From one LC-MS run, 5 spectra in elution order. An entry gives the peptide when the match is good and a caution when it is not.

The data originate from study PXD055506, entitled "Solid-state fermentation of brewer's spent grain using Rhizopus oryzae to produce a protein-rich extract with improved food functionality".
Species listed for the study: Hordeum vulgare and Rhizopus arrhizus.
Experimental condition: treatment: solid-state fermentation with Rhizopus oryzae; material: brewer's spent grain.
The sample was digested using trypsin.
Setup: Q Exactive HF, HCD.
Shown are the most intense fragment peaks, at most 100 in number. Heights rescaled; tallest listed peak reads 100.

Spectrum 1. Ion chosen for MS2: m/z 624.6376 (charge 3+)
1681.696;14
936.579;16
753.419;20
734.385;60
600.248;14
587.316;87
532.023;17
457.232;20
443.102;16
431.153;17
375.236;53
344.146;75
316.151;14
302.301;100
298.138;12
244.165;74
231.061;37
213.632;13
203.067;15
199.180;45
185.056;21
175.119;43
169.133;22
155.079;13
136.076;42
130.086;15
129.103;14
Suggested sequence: DDIIIDGGNSHFPDSIR isolated at M+1
Confidence: probable, 90%
Lower-ranked matches: none
Intensity explained: 45%
Bond coverage: 7 of 16
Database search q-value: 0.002
Marked peaks:
175.119 → y_1
203.067 → a_2
231.061 → b_2
316.151 → a_3
344.146 → b_3
375.236 → y_3
457.232 → b_4
587.316 → y_5
734.385 → y_6

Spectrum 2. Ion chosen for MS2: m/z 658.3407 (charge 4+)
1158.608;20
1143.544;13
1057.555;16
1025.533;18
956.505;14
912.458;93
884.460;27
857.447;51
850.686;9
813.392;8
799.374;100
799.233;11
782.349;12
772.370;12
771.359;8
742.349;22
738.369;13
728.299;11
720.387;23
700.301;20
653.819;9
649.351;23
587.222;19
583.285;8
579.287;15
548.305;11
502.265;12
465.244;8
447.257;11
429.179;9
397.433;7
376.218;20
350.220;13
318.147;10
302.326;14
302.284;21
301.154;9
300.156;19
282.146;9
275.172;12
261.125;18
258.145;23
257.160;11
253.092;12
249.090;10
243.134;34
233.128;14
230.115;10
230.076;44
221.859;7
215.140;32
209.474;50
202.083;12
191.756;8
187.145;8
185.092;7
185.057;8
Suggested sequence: VIHDNYGILEGLM[Oxidation]TTVHATTATQK isolated at M+1
Confidence: secure, 99%
Lower-ranked matches: none
Intensity explained: 74%
Bond coverage: 18 of 23
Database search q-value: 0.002
Marked peaks:
202.083 → int DN-28
215.140 → int LE-28
230.076 → int DN
230.115 → int TQ
233.128 → b_4^2
243.134 → int LE
249.090 → int M[Oxidation]T
253.092 → int HD
257.160 → y_2-18
258.145 → y_2-17
261.125 → int LM[Oxidation]
275.172 → y_2
282.146 → int LEG-18
300.156 → int LEG
318.147 → int GLM[Oxidation]
350.220 → b_3
376.218 → y_3
447.257 → y_4
465.244 → b_4
548.305 → y_5
579.287 → b_5
649.351 → y_6
653.819 → parent-17^4
720.387 → y_7
738.369 → y_14^2
742.349 → b_6
782.349 → b_7-17
799.374 → b_7
857.447 → y_8
884.460 → a_8
912.458 → b_8
956.505 → y_9
1025.533 → b_9
1057.555 → y_10
1158.608 → y_11

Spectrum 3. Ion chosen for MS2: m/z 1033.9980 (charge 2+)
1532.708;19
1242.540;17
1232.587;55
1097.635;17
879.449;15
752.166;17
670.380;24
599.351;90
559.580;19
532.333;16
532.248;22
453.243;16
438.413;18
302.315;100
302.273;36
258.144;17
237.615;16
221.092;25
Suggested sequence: YGLDATNVGDEGGFAPNIQK isolated at M+1
Confidence: uncertain, 60%
Lower-ranked matches: none of these - uncertain, 40%
Marked peaks:
221.092 → b_2
258.144 → y_2-17
453.243 → int PNIQ
599.351 → y_5
670.380 → y_6
1232.587 → y_12

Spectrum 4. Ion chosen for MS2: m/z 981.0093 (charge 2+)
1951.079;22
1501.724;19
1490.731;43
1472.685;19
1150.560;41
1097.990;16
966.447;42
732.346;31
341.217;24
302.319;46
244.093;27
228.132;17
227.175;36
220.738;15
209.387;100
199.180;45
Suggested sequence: IINEPTAAAIAYGLDANDK isolated at M+1
Confidence: probable, 90%
Lower-ranked matches: none
Intensity explained: 57%
Bond coverage: 6 of 18
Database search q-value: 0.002
Marked peaks:
199.180 → a_2
227.175 → b_2
228.132 → int IN
244.093 → int NE
341.217 → b_3
732.346 → y_7
966.447 → y_9
1150.560 → y_11
1490.731 → y_15

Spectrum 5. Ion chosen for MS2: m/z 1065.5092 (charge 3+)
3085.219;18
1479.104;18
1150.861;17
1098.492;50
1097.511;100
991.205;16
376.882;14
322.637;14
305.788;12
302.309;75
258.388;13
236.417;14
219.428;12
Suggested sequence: M[Oxidation]RETSEAYLGGTVDSAVITVPAYFNDSQR isolated at M+1
Confidence: uncertain, 45%
Lower-ranked matches: M[Oxidation]RETSEAYLGGTVDSAVITVPAYFN[Deamidated]DSQR - outside chance, 10%; none of these - uncertain, 45%
A deamidated peptide is hard to tell from a heavier isotope of the unmodified one.
Marked peaks (first sequence):
1097.511 → b_9